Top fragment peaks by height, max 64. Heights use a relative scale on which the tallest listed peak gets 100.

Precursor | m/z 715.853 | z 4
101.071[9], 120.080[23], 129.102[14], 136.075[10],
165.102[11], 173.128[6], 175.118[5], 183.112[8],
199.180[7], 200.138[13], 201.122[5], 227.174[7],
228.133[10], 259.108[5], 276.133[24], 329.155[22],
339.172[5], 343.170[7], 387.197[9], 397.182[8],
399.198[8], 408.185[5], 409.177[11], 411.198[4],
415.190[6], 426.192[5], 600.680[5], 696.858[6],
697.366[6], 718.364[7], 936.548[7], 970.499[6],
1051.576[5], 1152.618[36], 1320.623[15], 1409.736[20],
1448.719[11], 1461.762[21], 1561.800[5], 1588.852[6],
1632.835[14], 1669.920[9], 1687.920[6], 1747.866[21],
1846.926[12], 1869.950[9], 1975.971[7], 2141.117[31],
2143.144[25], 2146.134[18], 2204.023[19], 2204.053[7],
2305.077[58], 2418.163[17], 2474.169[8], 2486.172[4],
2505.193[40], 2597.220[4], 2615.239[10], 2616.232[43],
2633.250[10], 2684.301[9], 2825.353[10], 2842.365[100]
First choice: unknown

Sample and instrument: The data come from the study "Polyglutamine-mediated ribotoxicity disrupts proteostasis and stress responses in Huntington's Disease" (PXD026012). Organisms in this study: Homo sapiens and Mus musculus. The protease used was trypsin. The peak lists were processed by MaxQuant, which moves fragments of known charge to their 1+ m/z.